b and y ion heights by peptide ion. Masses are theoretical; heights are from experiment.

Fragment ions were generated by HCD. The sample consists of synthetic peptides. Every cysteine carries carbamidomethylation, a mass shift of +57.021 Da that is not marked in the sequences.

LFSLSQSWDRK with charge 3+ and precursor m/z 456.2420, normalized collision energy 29
147.1128	16	y1
152.1106	1	y2^2
261.1598	12	b2
303.2139	14	y2
348.1918	2	b3
410.2090	2	y6^2
418.2408	7	y3
453.7250	49	y7^2
510.2671	25	y8^2
553.7831	100	y9^2
604.3202	13	y4
627.3173	57	y10^2
691.3522	35	y5
819.4108	13	y6
906.4428	46	y7
1019.5269	5	y8
1106.5588	1	y9

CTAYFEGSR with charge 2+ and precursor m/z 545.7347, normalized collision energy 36
175.1190	33	y1
262.0856	21	b2
319.1725	35	y3
333.1227	20	b3
448.2150	30	y4
595.2834	70	y5
758.3468	79	y6
829.3839	100	y7
930.4316	24	y8

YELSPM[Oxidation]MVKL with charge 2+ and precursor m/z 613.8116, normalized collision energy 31
132.1019	2	y1
260.1969	20	y2
293.1132	100	b2
359.2653	4	y3
367.7006	13	y6^2
406.1973	8	b3
490.3058	7	y4
493.2293	4	b4
637.3412	2	y5
734.3939	52	y6
821.4260	40	y7
868.3579	2	b7
934.5100	47	y8
1063.5526	11	y9

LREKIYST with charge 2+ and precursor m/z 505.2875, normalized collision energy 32
120.0655	38	y1
207.0975	72	y2
264.1686	3	b4^2
270.1924	9	b2
320.7107	13	b5^2
370.1609	9	y3
399.2350	9	b3
402.2423	39	b6^2
445.7584	45	b7^2
527.3300	68	b4
640.4141	100	b5
740.3825	2	y6
803.4774	92	b6
890.5094	9	b7